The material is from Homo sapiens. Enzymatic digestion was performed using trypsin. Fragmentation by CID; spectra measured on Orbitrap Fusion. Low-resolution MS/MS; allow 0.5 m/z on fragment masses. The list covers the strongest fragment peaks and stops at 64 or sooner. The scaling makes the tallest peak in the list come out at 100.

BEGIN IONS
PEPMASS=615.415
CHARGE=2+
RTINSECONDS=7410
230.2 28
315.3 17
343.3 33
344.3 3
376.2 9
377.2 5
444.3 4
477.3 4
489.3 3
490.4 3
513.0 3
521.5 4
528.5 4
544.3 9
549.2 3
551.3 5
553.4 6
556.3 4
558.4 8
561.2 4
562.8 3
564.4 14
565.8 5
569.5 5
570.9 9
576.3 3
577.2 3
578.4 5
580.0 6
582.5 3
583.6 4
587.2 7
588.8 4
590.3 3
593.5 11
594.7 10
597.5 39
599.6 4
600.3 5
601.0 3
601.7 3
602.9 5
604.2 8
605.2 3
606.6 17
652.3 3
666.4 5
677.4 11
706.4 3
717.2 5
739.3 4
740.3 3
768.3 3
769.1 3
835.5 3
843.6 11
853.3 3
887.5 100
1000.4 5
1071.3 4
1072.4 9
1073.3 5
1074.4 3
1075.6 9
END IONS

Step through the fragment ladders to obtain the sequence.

The 2+ precursor at m/z 615.415 corresponds to a neutral mass of 1228.815 Da.

y series from the C-terminal end, starting value H2O + H+ (19.018):
y1 376.2: +357.2 = K(+229.16)
y2 477.3: +101.1 = T
y3 564.4: +87.1 = S
y4 677.4: +113.0 = L/I
y6 887.5: +210.1 = possibly L/I + P (order not shown)
Last y -> MH+ (whole peptide): 342.3 = L/I with the terminal +229.16

The b-ion series, read from the N-terminus, with a start of 1.007 (one proton):
b1 343.3: +342.3 = L/I with the terminal +229.16
b3 553.4: +210.1 = possibly L/I + P (order not shown)
b4 666.4: +113.0 = L/I
What remains between the final b ion and the whole peptide (MH+, less water)? 545.4 = a stretch that the mass alone does not identify

Putting the steps together: [TMT6plex]-L[210.1]LSTK[TMT6plex]. This is not a full sequence. I and L are not distinguished.

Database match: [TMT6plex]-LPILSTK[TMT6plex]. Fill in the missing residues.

PI accounts for the 210.1 gap (calc. 210.137).
Total: 1228.816 Da calculated, 1228.815 Da from the precursor.

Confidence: 95%
Ions assigned: 376.2: y(1) +K[TMT6plex] | 477.3: y(2) +T | 564.4: y(3) +S | 677.4: y(4) +L | 887.5: y(6) +PI | 444.3: y(6)(2+) | 343.3: b(1) +[TMT6plex]-L | 553.4: b(3) +PI | 666.4: b(4) +L | 315.3: a(1) | 606.6: p-H2O(2+)